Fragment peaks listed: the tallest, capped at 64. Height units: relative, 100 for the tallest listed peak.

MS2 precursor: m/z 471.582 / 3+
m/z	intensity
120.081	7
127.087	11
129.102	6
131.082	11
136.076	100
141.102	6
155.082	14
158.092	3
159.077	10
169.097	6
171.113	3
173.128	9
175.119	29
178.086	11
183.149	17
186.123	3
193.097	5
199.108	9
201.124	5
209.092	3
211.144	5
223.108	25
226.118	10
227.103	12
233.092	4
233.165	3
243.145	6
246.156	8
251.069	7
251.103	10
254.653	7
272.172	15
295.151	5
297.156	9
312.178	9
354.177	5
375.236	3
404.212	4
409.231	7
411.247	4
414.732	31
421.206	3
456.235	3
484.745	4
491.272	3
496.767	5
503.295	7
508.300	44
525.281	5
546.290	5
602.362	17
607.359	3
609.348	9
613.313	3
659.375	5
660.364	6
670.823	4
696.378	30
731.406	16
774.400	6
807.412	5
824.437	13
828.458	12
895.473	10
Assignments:
- 175.119: y1
- 312.178: y2
- 411.247: y3
- 508.300: y4
- 254.653: y4++
- 609.348: y5
- 696.378: y6
- 824.437: y7
- 895.473: y8
- 496.767: y9++
- 525.281: y10++
- 251.103: b2
- 421.206: b4
- 158.092: y1-NH3
- 295.151: y2-NH3
- 491.272: y4-NH3
- 807.412: y7-NH3
- 404.212: y7-NH3++
- 233.092: b2-H2O
- 223.108: a2
- 127.087: int GP-CO
- 141.102: int PA-CO
- 155.082: int GP
- 169.097: int PA
- 171.113: int LG
- 173.128: int SL-CO
- 199.108: int TP
- 201.124: int SL
- 226.118: int GPA
- 297.156: int PAQ
- 354.177: int GPAQ
- 136.076: Y immonium
Proposed peptide: YSLGPAQSTPVHR
Posterior probability: 99%
Could also be: none
Calculated mass: 1411.7208 Da; Share of listed intensity explained: 61%; Bonds covered: 11 of 12; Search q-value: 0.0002; Source protein: NAD+ dependent glutamate dehydrogenase (PTSG_03508, F2U5T7); Order taken from the database: Y1-S2

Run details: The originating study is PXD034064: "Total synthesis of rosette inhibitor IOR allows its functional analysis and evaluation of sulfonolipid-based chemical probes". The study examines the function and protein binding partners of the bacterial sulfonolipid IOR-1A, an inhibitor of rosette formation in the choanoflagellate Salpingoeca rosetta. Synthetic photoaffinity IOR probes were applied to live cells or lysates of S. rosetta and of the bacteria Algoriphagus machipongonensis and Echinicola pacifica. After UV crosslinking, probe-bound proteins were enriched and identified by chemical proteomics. The peptides come from proteins digested with trypsin.